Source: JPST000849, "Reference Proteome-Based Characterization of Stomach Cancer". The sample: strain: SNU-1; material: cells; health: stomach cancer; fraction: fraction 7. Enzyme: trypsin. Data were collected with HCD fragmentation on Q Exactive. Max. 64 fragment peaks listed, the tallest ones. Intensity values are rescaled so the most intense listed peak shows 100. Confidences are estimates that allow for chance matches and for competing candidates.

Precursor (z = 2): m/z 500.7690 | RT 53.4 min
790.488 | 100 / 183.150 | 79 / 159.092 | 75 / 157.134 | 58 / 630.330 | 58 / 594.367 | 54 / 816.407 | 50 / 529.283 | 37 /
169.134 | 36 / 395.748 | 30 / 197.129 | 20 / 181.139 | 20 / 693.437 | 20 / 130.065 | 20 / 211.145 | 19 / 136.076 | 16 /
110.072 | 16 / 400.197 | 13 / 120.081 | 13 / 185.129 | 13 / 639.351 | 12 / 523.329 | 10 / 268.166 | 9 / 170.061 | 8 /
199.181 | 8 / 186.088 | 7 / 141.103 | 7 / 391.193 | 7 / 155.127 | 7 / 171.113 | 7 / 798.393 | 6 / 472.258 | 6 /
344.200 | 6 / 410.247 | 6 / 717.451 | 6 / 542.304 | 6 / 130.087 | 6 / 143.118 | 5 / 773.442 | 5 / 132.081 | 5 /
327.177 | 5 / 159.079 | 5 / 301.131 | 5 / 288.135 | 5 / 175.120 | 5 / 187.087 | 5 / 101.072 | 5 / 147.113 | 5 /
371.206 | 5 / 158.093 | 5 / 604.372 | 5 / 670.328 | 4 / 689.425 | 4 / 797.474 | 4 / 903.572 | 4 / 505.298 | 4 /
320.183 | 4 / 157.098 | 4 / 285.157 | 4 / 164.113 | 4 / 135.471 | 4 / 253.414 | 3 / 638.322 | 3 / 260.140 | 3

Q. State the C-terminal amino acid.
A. Residue: arginine (R).

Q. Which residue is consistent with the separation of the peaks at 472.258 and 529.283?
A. Here the gap is 57.025, a match for glycine (G) with its residue mass of 57.021.

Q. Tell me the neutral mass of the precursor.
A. M = (m/z − 1.00728) × 2 = 999.523 Da.

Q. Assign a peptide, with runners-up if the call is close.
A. ALWTGQYR(+6.02) 0.99

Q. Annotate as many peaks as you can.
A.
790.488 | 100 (unassigned) / 183.150 | 79 (unassigned) / 159.092 | 75 (immonium W) / 157.134 | 58 (a2+) / 630.330 | 58 (y5+) / 594.367 | 54 (unassigned) / 816.407 | 50 (y6+) / 529.283 | 37 (b5+) /
169.134 | 36 (unassigned) / 395.748 | 30 (unassigned) / 197.129 | 20 (unassigned) / 181.139 | 20 (y1+) / 693.437 | 20 (unassigned) / 130.065 | 20 (unassigned) / 211.145 | 19 (unassigned) / 136.076 | 16 (immonium Y) /
110.072 | 16 (unassigned) / 400.197 | 13 (y6-NH3++) / 120.081 | 13 (unassigned) / 185.129 | 13 (b2+) / 639.351 | 12 (unassigned) / 523.329 | 10 (unassigned) / 268.166 | 9 (unassigned) / 170.061 | 8 (unassigned) /
199.181 | 8 (unassigned) / 186.088 | 7 (unassigned) / 141.103 | 7 (unassigned) / 391.193 | 7 (unassigned) / 155.127 | 7 (unassigned) / 171.113 | 7 (unassigned) / 798.393 | 6 (y6-H2O+) / 472.258 | 6 (b4+) /
344.200 | 6 (y2+) / 410.247 | 6 (unassigned) / 717.451 | 6 (unassigned) / 542.304 | 6 (unassigned) / 130.087 | 6 (unassigned) / 143.118 | 5 (unassigned) / 773.442 | 5 (unassigned) / 132.081 | 5 (unassigned) /
327.177 | 5 (y2-NH3+) / 159.079 | 5 (unassigned) / 301.131 | 5 (unassigned) / 288.135 | 5 (unassigned) / 175.120 | 5 (unassigned) / 187.087 | 5 (unassigned) / 101.072 | 5 (immonium Q) / 147.113 | 5 (unassigned) /
371.206 | 5 (b3+) / 158.093 | 5 (unassigned) / 604.372 | 5 (unassigned) / 670.328 | 4 (unassigned) / 689.425 | 4 (unassigned) / 797.474 | 4 (unassigned) / 903.572 | 4 (unassigned) / 505.298 | 4 (unassigned) /
320.183 | 4 (unassigned) / 157.098 | 4 (unassigned) / 285.157 | 4 (unassigned) / 164.113 | 4 (y1-NH3+) / 135.471 | 4 (unassigned) / 253.414 | 3 (unassigned) / 638.322 | 3 (unassigned) / 260.140 | 3 (unassigned)

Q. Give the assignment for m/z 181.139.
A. Ion: y1+. m/z: 181.139. Corresponds to the last residue (R), charge 1+.

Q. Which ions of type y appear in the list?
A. y1, y2, y5 and y6.

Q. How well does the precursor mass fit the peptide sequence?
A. Referenced to the computed m/z of 500.7689, the error is +0.1 ppm.

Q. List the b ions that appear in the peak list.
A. b2, b3, b4 and b5.